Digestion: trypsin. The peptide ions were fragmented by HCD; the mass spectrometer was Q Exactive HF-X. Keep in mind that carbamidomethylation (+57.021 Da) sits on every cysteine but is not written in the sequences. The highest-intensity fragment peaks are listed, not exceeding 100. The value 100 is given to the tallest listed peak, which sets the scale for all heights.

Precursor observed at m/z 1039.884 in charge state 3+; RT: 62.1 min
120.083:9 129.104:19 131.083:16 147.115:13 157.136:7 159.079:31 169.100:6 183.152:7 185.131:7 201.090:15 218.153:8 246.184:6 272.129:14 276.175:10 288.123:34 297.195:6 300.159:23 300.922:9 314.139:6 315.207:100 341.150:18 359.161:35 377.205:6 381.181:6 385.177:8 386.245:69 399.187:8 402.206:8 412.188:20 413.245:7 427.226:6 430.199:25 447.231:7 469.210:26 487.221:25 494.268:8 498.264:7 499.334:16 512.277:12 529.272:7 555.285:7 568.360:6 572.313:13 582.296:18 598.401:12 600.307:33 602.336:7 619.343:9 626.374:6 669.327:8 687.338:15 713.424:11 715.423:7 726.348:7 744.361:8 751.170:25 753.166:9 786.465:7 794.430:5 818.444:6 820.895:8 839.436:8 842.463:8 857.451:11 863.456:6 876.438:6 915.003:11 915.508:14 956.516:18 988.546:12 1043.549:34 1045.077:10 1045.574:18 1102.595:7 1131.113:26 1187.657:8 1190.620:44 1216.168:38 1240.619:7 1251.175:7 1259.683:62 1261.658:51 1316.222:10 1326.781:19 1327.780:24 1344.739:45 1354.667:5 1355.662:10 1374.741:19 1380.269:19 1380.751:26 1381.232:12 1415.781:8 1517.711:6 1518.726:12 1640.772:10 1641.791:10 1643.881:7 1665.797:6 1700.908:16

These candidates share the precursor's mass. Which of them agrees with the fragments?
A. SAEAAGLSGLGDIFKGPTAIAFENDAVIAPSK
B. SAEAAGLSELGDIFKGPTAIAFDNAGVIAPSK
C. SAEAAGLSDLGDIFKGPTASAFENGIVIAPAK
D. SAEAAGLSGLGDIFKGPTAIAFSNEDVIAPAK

Answer: D
Per candidate, the matched b and y ions number 26 for A, 12 for B, 16 for C and 32 for D.

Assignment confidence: 90%
Peak annotations: 147.115 is y1, 218.153 is y2, 315.207 is y3, 386.245 is y4, 499.334 is y5, 598.401 is y6, 713.424 is y7, 956.516 is y9, 1043.549 is y10, 1190.620 is y11, 1261.658 is y12, 1374.741 is y13, 1643.881 is y16, 1700.908 is y17, 915.003 is y18^2, 988.546 is y19^2, 1045.077 is y20^2, 1102.595 is y21^2, 1131.113 is y22^2, 1187.657 is y23^2, 1216.168 is y24^2, 1259.683 is y25^2, 1316.222 is y26^2, 1344.739 is y27^2, 1415.781 is y29^2, 159.079 is b2, 288.123 is b3, 359.161 is b4, 430.199 is b5, 487.221 is b6, 600.307 is b7, 687.338 is b8, 744.361 is b9, 857.451 is b10, 129.104 is y1-H2O, 297.195 is y3-H2O, 1251.175 is y25-NH3^2, 341.150 is b4-H2O, 412.188 is b5-H2O, 469.210 is b6-H2O, 582.296 is b7-H2O, 669.327 is b8-H2O, 726.348 is b9-H2O, 839.436 is b10-H2O, 863.456 is b19-H2O^2, 131.083 is a2, 402.206 is a5, 572.313 is a7, 157.136 is int(AI-CO), 169.100 is int(AP), 185.131 is int(AI), 201.090 is int(AE), 272.129 is int(AEA), 276.175 is int(FK), 120.083 is immonium F, 915.508 is y18^2 iso1, 1045.574 is y20^2 iso1